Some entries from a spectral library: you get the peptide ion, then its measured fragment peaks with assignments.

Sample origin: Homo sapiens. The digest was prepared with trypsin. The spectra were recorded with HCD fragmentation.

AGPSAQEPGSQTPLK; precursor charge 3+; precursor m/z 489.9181
129.066 8 b2
129.102 24 y1-H2O
130.086 6 y1-NH3
147.113 13 y1
155.118 8
200.103 3 AQ internal
200.140 3
203.121 12
215.139 5
231.116 11
241.082 7
258.108 6 QE internal
272.969 9
295.141 8 b4-H2O
313.151 8 b4
329.145 6 AQE internal
329.182 6
357.250 15 y3
363.194 5
366.176 12 b5-H2O
384.189 17 b5
401.214 5
405.229 15 y8-H2O^2
406.172 5
414.234 100 y8^2
435.227 5
435.560 5
441.228 10
458.296 10 y4
473.261 9
477.210 7
480.302 3
484.281 9
484.616 13
511.307 6
512.246 15 b6
513.232 16 PSAQE internal
521.817 3
534.289 7
569.331 3 y5-NH3
570.342 34
586.358 9 y5
603.810 5
612.318 7
623.282 8 b7-H2O
624.262 5 b7-NH3
626.365 7
635.336 13
636.349 3
641.286 15 b7
661.368 7
661.881 5
670.366 9
670.881 10
671.393 3
673.386 13 y6
676.837 5
677.344 6
730.409 24 y7
748.418 24
749.411 11
809.458 8 y8-H2O
827.461 63 y8
956.504 3 y9
How sure: 0.99

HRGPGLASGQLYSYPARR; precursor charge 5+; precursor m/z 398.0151
110.072 3 H immonium
119.050 3
129.066 3
136.076 52 Y immonium
145.061 4 SG internal
162.088 2
175.120 15 y1
186.088 2 GQ internal
197.129 5
223.109 18 YS-CO internal
241.646 4 y4-NH3^2
249.161 6
250.160 19 y4^2
251.104 5 YS internal
253.136 3 b5^2
294.169 4 b2
295.681 22
304.829 2 y7^3
309.678 17 b6^2
325.199 3 PAR internal
331.198 8
331.693 12 y5^2
343.210 3
345.197 23 b7^2
366.203 3 y6-H2O^2
374.716 3
375.208 57 y6^2
379.206 2
379.708 19 b8-H2O^2
385.232 2 y3-NH3
388.713 17 b8^2
408.219 17 b9-H2O^2
416.732 2
417.224 26 b9^2
425.737 48
447.735 6 y7-H2O^2
456.740 100 y7^2
463.737 2
467.256 9
472.248 3 b10-H2O^2
472.742 7 b10-NH3^2
481.253 31 b10^2
482.290 14 y4-NH3
499.313 14 y4
505.266 6 b5
513.282 38 y8^2
515.285 8
529.283 4 b11-NH3^2
537.795 4 b11^2
568.798 10 y9-NH3^2
575.295 2
590.356 5 a6
593.307 2
597.305 3 y10-NH3^2
618.350 14 b6
645.351 5 y5-NH3
661.391 4 a7
662.385 3
689.386 12 b7
732.381 8 y6-NH3
749.410 5 y6
756.372 2
833.441 6 b9
961.504 3 b10
How sure: 0.99

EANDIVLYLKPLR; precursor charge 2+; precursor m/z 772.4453
102.055 6 a1
110.072 6
120.081 29
129.102 35
130.087 5
136.076 27 Y immonium
147.113 15
155.082 12
159.113 5
173.092 14 a2
173.129 4
175.119 36 y1
178.053 15
183.077 15 b2-H2O
185.165 7 IV-CO internal
186.088 5 AN internal
197.128 6
201.088 7 b2
201.123 6 DI-CO internal
210.025 14
211.144 6 PL internal
213.160 5 IV internal
215.139 5
227.175 5
229.118 7 DI internal
230.078 15 ND internal
243.134 6
244.165 5
249.159 7 LY-CO internal
277.155 8 LY internal
288.204 5 y2
297.120 29 b3-H2O
301.115 16 AND internal
315.131 4 b3
326.135 5
343.162 22 NDI internal
366.141 20
367.121 5
368.229 18 y3-NH3
376.224 5 VLY internal
384.152 5
385.257 42 y3
395.122 15
397.172 5
412.147 62 b4-H2O
430.159 45 b4
470.212 4
496.321 5 y4-NH3
497.233 8
498.222 7
513.278 4
513.349 28 y4
514.359 5
515.248 12 a5
525.228 13 b5-H2O
543.238 6 b5
626.440 36 y5
657.431 7
789.497 60 y6
902.583 87 y7
1001.654 100 y8
1114.726 19 y9
1229.758 7 y10
1230.785 6
How sure: 0.99